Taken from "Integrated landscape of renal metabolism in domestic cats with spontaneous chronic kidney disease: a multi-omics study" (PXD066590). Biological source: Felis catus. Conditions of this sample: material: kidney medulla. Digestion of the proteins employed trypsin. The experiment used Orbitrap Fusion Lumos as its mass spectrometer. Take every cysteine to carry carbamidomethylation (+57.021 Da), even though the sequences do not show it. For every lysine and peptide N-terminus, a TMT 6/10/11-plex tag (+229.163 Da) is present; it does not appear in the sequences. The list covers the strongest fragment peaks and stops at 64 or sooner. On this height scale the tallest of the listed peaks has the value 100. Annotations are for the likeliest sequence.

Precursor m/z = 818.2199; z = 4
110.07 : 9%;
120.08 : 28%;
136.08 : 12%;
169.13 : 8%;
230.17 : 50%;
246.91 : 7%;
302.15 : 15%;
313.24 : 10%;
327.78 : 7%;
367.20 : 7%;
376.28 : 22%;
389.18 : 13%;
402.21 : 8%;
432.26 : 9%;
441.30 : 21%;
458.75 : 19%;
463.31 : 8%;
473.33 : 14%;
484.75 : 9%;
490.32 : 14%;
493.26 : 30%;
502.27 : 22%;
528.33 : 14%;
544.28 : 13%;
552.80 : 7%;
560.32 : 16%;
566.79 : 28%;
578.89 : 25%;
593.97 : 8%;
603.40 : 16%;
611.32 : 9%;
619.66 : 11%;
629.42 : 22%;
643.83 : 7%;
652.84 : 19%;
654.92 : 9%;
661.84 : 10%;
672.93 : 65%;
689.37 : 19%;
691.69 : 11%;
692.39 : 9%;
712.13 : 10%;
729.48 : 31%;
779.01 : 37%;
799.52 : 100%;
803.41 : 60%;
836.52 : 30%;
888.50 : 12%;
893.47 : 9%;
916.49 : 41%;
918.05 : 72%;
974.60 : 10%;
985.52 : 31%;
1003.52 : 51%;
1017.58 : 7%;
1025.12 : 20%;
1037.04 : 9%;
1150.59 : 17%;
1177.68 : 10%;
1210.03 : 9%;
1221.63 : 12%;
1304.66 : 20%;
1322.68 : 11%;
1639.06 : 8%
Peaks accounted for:
m/z 376.28: y1 +K
m/z 490.32: y2 +N
m/z 603.40: y3 +L
m/z 799.52: y5 +PV
m/z 578.89: y6(2+) +K
m/z 629.42: y7(2+) +T
m/z 672.93: y8(2+) +S
m/z 729.48: y9(2+) +L
m/z 779.01: y10(2+) +V
m/z 836.52: y11(2+) +D
m/z 918.05: y12(2+) +Y
m/z 974.60: y13(2+) +I
m/z 1025.12: y14(2+) +T
m/z 432.26: b2 +TT
m/z 560.32: b3 +Q
m/z 689.37: b4 +E
m/z 803.41: b5 +N
m/z 916.49: b6 +I
m/z 1003.52: b7 +S
m/z 1150.59: b8 +F
m/z 1221.63: b9 +A
m/z 1322.68: b10 +T
m/z 985.52: b7-H2O
m/z 1304.66: b10-H2O
m/z 888.50: a6
m/z 120.08: imm(F)
m/z 136.08: imm(Y)
m/z 230.17: intact tag
Best hit: TTQENISFATIYDVLSTKPVLNK 99%
Chemical formula: C140[13C]12H248N31[15N]3O44; Calculated mass: 3268.8527 Da; Intensity explained: 67%; Measured neutral mass: 3268.850 Da; Order taken from the database: T1-T2, P19-V20